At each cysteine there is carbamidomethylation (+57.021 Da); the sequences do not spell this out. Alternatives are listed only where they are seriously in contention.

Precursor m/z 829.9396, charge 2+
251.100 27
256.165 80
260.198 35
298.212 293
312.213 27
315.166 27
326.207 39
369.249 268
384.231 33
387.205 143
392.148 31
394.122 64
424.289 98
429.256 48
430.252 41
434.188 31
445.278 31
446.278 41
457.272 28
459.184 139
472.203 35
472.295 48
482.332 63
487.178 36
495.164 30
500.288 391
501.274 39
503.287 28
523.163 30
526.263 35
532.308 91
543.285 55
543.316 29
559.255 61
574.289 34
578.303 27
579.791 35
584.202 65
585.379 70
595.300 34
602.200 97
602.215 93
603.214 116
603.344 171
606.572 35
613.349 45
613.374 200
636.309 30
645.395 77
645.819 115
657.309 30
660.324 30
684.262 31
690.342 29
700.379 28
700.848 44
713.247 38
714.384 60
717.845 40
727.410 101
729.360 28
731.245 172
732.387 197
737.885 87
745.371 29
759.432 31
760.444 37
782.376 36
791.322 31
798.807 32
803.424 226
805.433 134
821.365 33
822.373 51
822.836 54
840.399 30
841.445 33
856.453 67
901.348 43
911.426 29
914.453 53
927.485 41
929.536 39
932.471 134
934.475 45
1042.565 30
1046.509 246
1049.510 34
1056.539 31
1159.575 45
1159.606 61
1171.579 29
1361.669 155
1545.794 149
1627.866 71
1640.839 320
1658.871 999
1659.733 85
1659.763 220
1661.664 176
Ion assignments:
260.198  y2 +LK
445.278  y4 +GQ
532.308  y5 +S
603.344  y6 +A
732.387  y7 +E
803.424  y8 +A
932.471  y9 +E
1046.509  y10 +N
1159.606  y11 +I
645.819  y12(2+) +M
1361.669  y13 +A
737.885  y14(2+) +L
1545.794  y15 +A
298.212  b3 +IAL
369.249  b4 +A
500.288  b5 +M
613.374  b6 +I
727.410  b7 +N
856.453  b8 +E
927.485  b9 +A
1056.539  b10 +E
714.384  y7-H2O
914.453  y9-H2O
729.360  y14-NH3(2+)
472.295  a5
585.379  a6
1658.871  p
256.165  internal-ALA
387.205  internal-ALAM
Candidate peptides:
- IALAMINEAEASGQLK: high
Mods: none | Calculated mass: 1657.8709 Da | Intensity explained: 54% | Backbone bonds with an ion: 13 of 15 | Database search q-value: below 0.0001 | Precursor neutral mass: 1657.865 Da

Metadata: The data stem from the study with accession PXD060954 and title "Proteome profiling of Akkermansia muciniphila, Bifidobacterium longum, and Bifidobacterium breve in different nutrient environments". The specimen is from Akkermansia muciniphila ATCC BAA-835. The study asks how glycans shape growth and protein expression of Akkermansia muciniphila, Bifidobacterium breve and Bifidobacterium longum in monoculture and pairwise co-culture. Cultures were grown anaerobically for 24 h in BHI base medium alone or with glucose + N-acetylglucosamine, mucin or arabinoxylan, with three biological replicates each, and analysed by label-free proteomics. Sample details: strain: ATCC BAA-835; treatment: monoculture; medium: BHI base medium; material: cell pellet; time: 24 h. Proteins were cut into peptides with trypsin. Tandem mass spectra were obtained on timsTOF Pro.